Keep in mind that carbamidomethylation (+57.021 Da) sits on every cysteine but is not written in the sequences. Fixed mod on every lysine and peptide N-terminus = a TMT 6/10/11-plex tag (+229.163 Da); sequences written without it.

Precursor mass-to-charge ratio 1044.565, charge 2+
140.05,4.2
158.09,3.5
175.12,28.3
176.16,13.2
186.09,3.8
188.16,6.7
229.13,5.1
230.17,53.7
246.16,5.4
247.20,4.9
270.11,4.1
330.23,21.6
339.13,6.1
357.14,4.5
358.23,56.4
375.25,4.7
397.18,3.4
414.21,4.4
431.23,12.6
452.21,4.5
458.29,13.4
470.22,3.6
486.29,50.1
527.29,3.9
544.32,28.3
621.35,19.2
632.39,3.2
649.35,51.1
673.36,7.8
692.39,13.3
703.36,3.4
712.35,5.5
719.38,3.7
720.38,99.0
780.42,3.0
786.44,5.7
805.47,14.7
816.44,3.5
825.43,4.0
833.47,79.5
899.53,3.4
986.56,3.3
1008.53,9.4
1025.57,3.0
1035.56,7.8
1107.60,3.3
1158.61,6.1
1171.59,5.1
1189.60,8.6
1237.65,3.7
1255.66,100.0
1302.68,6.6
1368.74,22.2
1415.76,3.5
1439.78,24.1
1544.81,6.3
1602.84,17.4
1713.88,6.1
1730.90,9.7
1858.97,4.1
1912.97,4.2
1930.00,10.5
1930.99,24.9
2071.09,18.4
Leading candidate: QQYALPDGSIIEIGQAR
Conf.: secure, 99%
Close rivals: none
PTMs: only the fixed ones
Chemical formula: C89[13C]4H151N24[15N]O29
Protein's organism: Nematostella vectensis
Neutral mass: 2087.115 Da
Residues whose order the peaks leave open: D7-G8, G14-Q15
Marked peaks:
  158.09 y1-NH3
  175.12 y1
  186.09 int. GQ
  229.13 y2-NH3
  230.17 cleaved tag
  246.16 y2
  270.11 int. PDG
  330.23 a1
  357.14 int. PDGS
  358.23 b1
  414.21 y4-NH3
  431.23 y4
  458.29 a2
  470.22 int. PDGSI
  486.29 b2
  527.29 y5-NH3
  544.32 y5
  621.35 a3
  649.35 b3
  673.36 y6
  692.39 a4
  703.36 b4-NH3
  720.38 b4
  786.44 y7
  805.47 a5
  816.44 b5-NH3
  833.47 b5
  899.53 y8
  986.56 y9
  1025.57 y10-H2O
  1035.56 prec-H2O++
  1158.61 y11
  1171.59 b9-H2O
  1189.60 b9
  1237.65 y12-H2O
  1255.66 y12
  1302.68 b10
  1368.74 y13
  1415.76 b11
  1439.78 y14
  1544.81 b12
  1602.84 y15
  1713.88 y16-NH3
  1730.90 y16

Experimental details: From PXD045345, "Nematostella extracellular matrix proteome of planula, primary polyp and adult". Derived from Nematostella vectensis. Conditions of this sample: material: decellularized mesoglea (extracellular matrix). The proteins underwent trypsin digestion. Spectra were acquired on Q Exactive.